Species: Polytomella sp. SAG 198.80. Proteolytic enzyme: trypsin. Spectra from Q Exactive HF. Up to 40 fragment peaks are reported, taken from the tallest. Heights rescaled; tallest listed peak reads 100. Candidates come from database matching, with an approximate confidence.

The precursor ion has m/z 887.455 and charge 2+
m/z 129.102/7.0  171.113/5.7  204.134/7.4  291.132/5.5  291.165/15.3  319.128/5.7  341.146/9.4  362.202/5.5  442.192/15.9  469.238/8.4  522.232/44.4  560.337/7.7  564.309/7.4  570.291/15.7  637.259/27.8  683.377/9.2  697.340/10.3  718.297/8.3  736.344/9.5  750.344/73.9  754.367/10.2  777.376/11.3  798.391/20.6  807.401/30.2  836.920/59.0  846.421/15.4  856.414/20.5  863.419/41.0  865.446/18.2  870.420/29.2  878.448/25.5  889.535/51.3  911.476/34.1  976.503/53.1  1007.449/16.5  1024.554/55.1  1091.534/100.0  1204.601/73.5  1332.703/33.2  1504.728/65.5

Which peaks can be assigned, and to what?
129.102  y1-H2O
171.113  a2
204.134  y2
291.165  y3
341.146  PAGD internal
362.202  y4
442.192  b5
469.238  PAGDK internal
522.232  y5
570.291  b6
637.259  y6
683.377  b7
750.344  y7
777.376  b15-NH3++
798.391  b8
836.920  y16++
863.419  y8
878.448  precursor-H2O++
911.476  b9
976.503  y9
1024.554  b10
1091.534  y10
1204.601  y11
1332.703  y12

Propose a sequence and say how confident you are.
TPAGDKLDLILN(+0.98)C(+57.02)ASGK (99%)

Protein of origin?
Enoyl reductase (ER) domain-containing protein (PPAR00522_LOCUS15430, A0A7S0VAU5, Polytomella parva), residues 307 to 323.

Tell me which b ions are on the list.
b5, b6, b7, b8, b9 and b10.